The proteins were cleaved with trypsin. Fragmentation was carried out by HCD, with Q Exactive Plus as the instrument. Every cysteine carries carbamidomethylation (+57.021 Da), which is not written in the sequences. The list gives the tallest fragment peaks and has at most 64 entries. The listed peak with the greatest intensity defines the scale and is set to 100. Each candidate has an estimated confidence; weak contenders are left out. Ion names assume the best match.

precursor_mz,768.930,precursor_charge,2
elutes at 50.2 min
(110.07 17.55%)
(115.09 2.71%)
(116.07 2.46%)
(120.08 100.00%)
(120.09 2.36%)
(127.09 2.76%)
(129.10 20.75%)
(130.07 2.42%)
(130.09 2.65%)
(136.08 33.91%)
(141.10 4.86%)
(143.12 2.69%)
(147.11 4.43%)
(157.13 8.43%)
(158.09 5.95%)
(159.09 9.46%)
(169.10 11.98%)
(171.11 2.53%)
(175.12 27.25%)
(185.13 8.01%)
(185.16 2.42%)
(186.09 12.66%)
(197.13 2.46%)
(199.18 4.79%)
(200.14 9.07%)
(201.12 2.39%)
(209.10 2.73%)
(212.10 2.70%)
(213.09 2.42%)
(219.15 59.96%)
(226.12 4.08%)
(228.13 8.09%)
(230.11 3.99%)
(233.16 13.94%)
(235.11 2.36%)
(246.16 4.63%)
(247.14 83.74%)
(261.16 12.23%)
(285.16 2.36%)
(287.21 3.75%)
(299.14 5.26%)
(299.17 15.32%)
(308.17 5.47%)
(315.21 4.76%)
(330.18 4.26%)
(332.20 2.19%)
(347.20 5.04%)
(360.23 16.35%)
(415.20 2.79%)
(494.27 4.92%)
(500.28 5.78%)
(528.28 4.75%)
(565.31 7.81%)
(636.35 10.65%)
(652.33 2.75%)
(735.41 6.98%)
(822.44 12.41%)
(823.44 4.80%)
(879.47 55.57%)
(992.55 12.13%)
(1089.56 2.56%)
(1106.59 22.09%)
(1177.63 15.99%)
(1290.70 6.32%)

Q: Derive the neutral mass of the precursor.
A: Take the m/z, subtract 1.00728, multiply what remains by 2, and you get 1535.845 Da.

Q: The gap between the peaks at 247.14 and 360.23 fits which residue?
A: The step is 113.09; leucine or isoleucine (L/I) has residue mass 113.08 and matches it.

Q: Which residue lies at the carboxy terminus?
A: Arginine, symbol R.

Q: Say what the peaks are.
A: y1 +R (175.12) | y2 +A (246.16) | y3 +T (347.20) | y4 +F (494.27) | y5 +A (565.31) | y6 +A (636.35) | y7 +V (735.41) | y8 +S (822.44) | y9 +G (879.47) | y10 +L (992.55) | y11 +N (1106.59) | y12 +A (1177.63) | b2 +VF (247.14) | b3 +L (360.23) | y1-17 (158.09) | y3-17 (330.18) | y11-17 (1089.56) | b5-17 (528.28) | a2 (219.15) | internal-LG-28 (143.12) | internal-LA-28 (157.13) | internal-LG (171.11) | internal-LA (185.13) | internal-AN (186.09) | internal-NL-28 (200.14) | internal-NL (228.13) | internal-FL-28 (233.16) | internal-FL (261.16) | internal-NLG (285.16) | internal-LAN (299.17) | internal-FLA (332.20) | imm. F (120.08)

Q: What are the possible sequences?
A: {"VFLANLGSVAAFTAR": "firm"}

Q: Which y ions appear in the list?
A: y1, y2, y3, y4, y5, y6, y7, y8, y9, y10, y11 and y12.

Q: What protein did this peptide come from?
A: Methylmalonyl-CoA mutase (mutA_1, A0A9W6LQS0, Methylocystis echinoides), residues 507 to 521.